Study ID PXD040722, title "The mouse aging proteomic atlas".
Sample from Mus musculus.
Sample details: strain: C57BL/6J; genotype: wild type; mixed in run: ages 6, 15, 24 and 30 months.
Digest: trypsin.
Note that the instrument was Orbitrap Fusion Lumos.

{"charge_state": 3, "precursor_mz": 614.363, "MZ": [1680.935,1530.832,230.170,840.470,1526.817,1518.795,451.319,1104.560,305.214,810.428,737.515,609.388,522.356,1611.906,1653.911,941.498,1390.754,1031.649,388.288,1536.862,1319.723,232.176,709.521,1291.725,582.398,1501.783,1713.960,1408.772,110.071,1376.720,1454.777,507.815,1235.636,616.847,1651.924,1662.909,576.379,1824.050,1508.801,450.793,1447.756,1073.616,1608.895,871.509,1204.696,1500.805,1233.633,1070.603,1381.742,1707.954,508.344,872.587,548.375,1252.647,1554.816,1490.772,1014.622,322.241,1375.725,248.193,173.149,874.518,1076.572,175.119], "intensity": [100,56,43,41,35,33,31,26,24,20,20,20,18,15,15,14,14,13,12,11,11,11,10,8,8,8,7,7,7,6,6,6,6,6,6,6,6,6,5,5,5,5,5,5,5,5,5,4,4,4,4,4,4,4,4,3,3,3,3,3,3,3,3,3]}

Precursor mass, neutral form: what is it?
1840.067 Da [(m/z − 1.00728) × 3].

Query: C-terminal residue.
Lysine (K).

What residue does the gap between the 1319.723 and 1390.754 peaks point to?
Difference 71.031, in line with alanine (A) (residue mass 71.037).

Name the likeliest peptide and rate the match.
(tmtpro)-K(tmtpro)YNW(diox)SAK(tmtpro)
Confidence: 90%

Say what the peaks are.
* 305.214 = intact tag
* 450.793 = b2^2
* 451.319 = y1
* 507.815 = b3^2
* 522.356 = y2
* 609.388 = y3
* 616.847 = b4^2
* 709.521 = a1
* 737.515 = b1
* 810.428 = y4-17
* 872.587 = a2
* 941.498 = y5
* 1014.622 = b3
* 1104.560 = y6
* 1291.725 = a5
* 1319.723 = b5
* 1390.754 = b6

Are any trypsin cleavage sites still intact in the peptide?
Missed sites: 1, after K1.

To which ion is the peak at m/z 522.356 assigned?
The annotation at m/z 522.356 is y2, which stands for the last 2 residues (AK), charge 1+.